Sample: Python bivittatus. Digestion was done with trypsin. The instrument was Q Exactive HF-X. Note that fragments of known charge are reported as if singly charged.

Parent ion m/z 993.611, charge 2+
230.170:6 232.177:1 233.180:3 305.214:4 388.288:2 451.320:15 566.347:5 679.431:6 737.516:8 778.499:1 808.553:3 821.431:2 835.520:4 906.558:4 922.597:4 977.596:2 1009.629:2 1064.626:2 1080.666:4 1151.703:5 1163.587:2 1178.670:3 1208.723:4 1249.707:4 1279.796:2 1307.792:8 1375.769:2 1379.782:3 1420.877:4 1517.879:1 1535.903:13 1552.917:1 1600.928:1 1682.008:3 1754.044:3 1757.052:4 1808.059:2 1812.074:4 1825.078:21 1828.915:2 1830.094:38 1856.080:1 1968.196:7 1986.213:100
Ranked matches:
- [TMTpro]-K[TMTpro]ANSAAGVLDK[TMTpro] 99%
Chemical formula: C69[13C]21H155N17[15N]6O25
Matched intensity: 66%
Bond coverage: 10 of 10
From protein: Myosin heavy chain, cardiac muscle isoform isoform X3 (LOC103050634, A0A9F2QWV4)
Residues: 1524-1534
Neutral mass: 1985.207 Da
Termini: one end was not made by the enzyme
Order not shown by the fragments: none
Peak annotations:
* 305.214 = intact tag
* 451.320 = y1
* 566.347 = y2
* 679.431 = y3
* 737.516 = b1
* 778.499 = y4
* 808.553 = b2
* 835.520 = y5
* 906.558 = y6
* 922.597 = b3
* 977.596 = y7
* 1009.629 = b4
* 1064.626 = y8
* 1080.666 = b5
* 1151.703 = b6
* 1178.670 = y9
* 1208.723 = b7
* 1249.707 = y10
* 1279.796 = a8
* 1307.792 = b8
* 1420.877 = b9
* 1517.879 = b10-H2O
* 1535.903 = b10
* 1986.213 = p